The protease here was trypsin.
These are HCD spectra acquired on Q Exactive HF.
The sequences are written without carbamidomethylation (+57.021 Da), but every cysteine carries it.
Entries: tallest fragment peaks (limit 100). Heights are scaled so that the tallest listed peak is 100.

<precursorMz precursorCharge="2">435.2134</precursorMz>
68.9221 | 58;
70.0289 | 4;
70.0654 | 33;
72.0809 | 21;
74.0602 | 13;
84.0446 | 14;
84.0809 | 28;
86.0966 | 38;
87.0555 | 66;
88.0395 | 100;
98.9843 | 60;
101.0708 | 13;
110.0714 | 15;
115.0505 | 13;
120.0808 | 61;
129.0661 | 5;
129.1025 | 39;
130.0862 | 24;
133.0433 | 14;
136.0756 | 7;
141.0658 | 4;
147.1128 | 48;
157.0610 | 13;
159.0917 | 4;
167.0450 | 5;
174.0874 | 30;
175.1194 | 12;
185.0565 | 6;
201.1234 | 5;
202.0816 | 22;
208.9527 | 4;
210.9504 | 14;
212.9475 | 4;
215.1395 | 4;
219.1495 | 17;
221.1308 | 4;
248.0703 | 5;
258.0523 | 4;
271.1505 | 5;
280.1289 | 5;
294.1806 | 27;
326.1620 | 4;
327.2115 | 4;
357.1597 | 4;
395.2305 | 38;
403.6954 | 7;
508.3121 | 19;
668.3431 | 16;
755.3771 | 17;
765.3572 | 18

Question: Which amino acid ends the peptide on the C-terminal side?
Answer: Lysine, written K.

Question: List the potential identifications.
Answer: NSCITFK
Conf.: 99%

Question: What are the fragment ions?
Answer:
immonium T: 74.0602
immonium K-NH3: 84.0809
immonium L/I: 86.0966
a1: 87.0555
immonium F: 120.0808
y1-H2O: 129.1025
y1-NH3: 130.0862
immonium C(cam): 133.0433
y1: 147.1128
a2: 174.0874
b2-NH3: 185.0565
b2: 202.0816
internal-IT: 215.1395
internal-SC: 248.0703
y2: 294.1806
y5-NH3^2+: 326.1620
y3: 395.2305
y4: 508.3121
y5: 668.3431
y6: 755.3771

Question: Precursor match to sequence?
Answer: Compared with the calculated m/z (435.2129), the error amounts to +1.1 ppm.

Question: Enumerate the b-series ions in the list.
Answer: b2.